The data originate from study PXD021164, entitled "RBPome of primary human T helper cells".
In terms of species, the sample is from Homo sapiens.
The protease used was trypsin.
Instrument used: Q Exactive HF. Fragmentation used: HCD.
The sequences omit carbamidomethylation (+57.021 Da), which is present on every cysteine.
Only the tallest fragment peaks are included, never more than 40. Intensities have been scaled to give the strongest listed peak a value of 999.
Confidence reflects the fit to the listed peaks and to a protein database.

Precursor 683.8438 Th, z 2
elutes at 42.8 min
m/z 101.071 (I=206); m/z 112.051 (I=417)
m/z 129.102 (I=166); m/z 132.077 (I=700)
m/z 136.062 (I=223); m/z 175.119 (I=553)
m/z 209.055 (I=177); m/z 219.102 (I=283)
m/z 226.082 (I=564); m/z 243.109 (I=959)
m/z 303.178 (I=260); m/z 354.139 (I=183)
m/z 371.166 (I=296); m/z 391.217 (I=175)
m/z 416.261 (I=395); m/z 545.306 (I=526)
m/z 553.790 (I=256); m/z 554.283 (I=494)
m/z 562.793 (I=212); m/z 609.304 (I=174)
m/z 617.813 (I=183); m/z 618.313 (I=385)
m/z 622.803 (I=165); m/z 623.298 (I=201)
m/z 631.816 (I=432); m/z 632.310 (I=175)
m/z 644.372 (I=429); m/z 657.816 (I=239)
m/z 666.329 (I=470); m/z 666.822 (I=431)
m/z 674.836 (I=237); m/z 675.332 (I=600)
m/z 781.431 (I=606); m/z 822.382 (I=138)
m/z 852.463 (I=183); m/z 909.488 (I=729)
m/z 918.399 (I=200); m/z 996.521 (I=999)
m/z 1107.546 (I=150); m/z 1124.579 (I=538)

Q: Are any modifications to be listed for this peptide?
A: No, there is none to report.

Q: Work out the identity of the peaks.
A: {"175.119": "y1 +R", "303.178": "y2 +Q", "416.261": "y3 +L", "545.306": "y4 +E", "644.372": "y5 +V", "781.431": "y6 +H", "391.217": "y6^2", "852.463": "y7 +A", "909.488": "y8 +G", "996.521": "y9 +S", "1124.579": "y10 +Q", "562.793": "y10^2", "243.109": "b2 +NQ", "371.166": "b3 +Q", "822.382": "b8", "1107.546": "y10-NH3", "553.790": "y10-H2O^2", "554.283": "y10-NH3^2", "617.813": "y11-H2O^2", "618.313": "y11-NH3^2", "226.082": "b2-NH3", "354.139": "b3-NH3", "674.836": "precursor-H2O^2", "675.332": "precursor-NH3^2", "101.071": "immonium Q"}

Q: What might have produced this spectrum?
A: NQQSGAHVELQR
P(correct): 99%

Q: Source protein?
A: Far upstream element-binding protein 3 (FUBP3, Q96I24), residues 381 to 392.

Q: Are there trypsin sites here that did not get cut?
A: No.

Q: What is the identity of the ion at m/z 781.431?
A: That's y6 at m/z 781.431, in other words the last 6 residues (HVELQR), charge 1+.